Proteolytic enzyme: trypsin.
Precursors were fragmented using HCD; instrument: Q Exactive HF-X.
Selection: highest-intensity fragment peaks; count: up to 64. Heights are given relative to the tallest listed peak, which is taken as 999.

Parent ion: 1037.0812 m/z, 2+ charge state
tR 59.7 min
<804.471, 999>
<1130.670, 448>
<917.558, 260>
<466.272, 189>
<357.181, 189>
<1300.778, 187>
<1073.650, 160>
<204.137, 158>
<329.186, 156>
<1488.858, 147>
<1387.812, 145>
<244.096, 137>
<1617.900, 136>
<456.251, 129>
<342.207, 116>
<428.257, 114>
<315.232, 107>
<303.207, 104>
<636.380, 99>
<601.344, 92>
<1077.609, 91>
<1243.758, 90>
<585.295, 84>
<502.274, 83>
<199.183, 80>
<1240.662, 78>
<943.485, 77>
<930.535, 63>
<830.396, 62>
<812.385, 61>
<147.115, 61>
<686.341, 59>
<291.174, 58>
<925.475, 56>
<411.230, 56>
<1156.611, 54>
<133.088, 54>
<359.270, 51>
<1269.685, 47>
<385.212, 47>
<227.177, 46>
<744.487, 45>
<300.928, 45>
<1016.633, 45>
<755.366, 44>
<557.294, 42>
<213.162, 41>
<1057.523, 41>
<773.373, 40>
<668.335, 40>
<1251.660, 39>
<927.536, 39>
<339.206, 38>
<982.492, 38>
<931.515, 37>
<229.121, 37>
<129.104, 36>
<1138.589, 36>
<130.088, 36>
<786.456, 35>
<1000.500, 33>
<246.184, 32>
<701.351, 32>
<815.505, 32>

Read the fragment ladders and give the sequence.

The neutral mass calculated from the precursor m/z 1037.0812 and charge 2+ is 2072.148 Da.

Reading the y ions from the C-terminus, with water plus a proton (19.018) as the start:
y1 147.115: +128.097 = K
y2 204.137: +57.022 = G
y3 303.207: +99.070 = V
y4 466.272: +163.065 = Y
y6 636.380: +170.108 = a gap, perhaps A + V, or G + L/I
y8 804.471: +168.091 = a gap, perhaps A + P
y9 917.558: +113.087 = L/I
y10 1016.633: +99.075 = V
y11 1073.650: +57.017 = G
y12 1130.670: +57.020 = G
y13 1243.758: +113.088 = L/I
y14 1300.778: +57.020 = G
y15 1387.812: +87.034 = S
y16 1488.858: +101.046 = T
y17 1617.900: +129.042 = E
MH+ - last y ion: 455.26 = a stretch that the mass alone does not identify

b ladder, read from the N-terminal end, beginning with a proton (1.007):
b? 244.096: +243.089 = a gap, perhaps D + Q, or E + N, or G + W
b? 357.181: +113.085 = L/I
b? 456.251: +99.070 = V
b? 585.295: +129.044 = E
b? 686.341: +101.046 = T
b? 773.373: +87.032 = S
b? 830.396: +57.023 = G
b? 943.485: +113.089 = L/I
b? 1000.500: +57.015 = G
b? 1057.523: +57.023 = G
b? 1269.685: +212.162 = a gap, perhaps L/I + V

What the steps support is [243.089]LVETSGLGGVL[168.091][170.108]YVGK; they leave the rest open. Each L may be isoleucine.

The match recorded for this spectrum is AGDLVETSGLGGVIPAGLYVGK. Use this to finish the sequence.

AGD accounts for the 243.089 gap (calc. 243.086).
PA accounts for the 168.091 gap (calc. 168.090).
GL accounts for the 170.108 gap (calc. 170.106).
Peptide mass: 2072.115 Da (calculated).

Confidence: very high
Peak labels:
129.10 → y1-18
130.09 → y1-17
147.12 → y1
204.14 → y2
213.16 → int. LV
229.12 → int. DL
244.10 → b3
303.21 → y3
329.19 → a4
339.21 → int. IPAG
342.21 → int. LVE
357.18 → b4
385.21 → int. GDLV
428.26 → a5
456.25 → b5
466.27 → y4
502.27 → int. PAGLY
585.30 → b6
601.34 → int. PAGLYV
636.38 → y6
668.34 → b7-18
686.34 → b7
755.37 → b8-18
773.37 → b8
804.47 → y8
812.39 → b9-18
830.40 → b9
917.56 → y9
925.48 → b10-18
943.49 → b10
982.49 → b11-18
1000.50 → b11
1016.63 → y10
1057.52 → b12
1073.65 → y11
1130.67 → y12
1138.59 → b13-18
1243.76 → y13
1269.69 → b14
1300.78 → y14
1387.81 → y15
1488.86 → y16
1617.90 → y17